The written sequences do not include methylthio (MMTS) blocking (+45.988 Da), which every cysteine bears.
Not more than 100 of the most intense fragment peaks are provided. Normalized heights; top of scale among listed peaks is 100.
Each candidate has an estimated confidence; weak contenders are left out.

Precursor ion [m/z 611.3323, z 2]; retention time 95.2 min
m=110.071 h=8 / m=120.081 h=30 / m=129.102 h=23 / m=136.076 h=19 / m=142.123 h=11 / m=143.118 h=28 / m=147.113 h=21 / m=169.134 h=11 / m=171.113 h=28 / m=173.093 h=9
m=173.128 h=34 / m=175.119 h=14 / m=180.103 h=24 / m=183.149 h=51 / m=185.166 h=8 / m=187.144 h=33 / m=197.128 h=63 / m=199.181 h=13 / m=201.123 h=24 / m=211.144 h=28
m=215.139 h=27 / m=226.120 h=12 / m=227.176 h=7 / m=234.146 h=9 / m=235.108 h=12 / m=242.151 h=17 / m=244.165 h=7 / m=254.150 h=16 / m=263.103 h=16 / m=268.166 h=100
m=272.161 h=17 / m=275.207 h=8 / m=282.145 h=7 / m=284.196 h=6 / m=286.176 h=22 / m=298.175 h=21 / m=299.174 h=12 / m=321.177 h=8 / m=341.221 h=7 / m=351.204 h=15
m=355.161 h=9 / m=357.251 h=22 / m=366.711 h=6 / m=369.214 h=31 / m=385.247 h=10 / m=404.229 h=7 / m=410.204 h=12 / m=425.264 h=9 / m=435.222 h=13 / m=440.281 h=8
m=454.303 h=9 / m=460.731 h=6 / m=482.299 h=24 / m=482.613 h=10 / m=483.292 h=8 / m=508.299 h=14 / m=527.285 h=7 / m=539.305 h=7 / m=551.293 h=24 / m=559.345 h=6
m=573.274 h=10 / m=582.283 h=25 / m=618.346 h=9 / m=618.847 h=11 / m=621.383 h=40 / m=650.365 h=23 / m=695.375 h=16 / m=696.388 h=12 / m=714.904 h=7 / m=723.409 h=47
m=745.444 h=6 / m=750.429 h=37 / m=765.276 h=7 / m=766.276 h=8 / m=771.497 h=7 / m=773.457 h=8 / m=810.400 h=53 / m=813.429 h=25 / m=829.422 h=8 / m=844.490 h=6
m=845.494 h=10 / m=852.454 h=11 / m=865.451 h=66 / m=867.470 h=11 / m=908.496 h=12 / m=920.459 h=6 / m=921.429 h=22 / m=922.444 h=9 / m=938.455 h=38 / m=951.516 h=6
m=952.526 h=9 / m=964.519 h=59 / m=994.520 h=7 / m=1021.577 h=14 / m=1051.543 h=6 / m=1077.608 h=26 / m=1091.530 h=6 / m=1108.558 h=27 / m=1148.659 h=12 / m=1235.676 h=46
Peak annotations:
810.400 → y(7)
938.455 → y(8)
120.081 → imm. F
143.118 → a(2)
171.113 → b(2)
1108.558 → y(10)
582.283 → y(5)
129.102 → y(1)-H2O
921.429 → y(8)-NH3
147.113 → y(1)
695.375 → y(6)
435.222 → y(4)
234.146 → y(2)
321.177 → y(3)
527.285 → b(5)
284.196 → b(3)
1091.530 → y(10)-NH3
920.459 → y(8)-H2O
1051.543 → y(9)
460.731 → y(8)-H2O^2+
Best candidate: LGLQDLFNSSK - 99%
Modifications: none
Bond coverage: 10 of 10
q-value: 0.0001
Measured neutral mass: 1220.650 Da

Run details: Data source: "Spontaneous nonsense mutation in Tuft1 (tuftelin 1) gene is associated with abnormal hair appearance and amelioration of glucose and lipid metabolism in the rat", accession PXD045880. In terms of species, the sample is from Rattus norvegicus. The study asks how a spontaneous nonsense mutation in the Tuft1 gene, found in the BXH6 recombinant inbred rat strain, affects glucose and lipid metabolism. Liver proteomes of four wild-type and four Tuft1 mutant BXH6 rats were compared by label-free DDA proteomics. The proteins underwent trypsin digestion. Acquisition details: instrument Orbitrap Exploris 480, fragmentation HCD.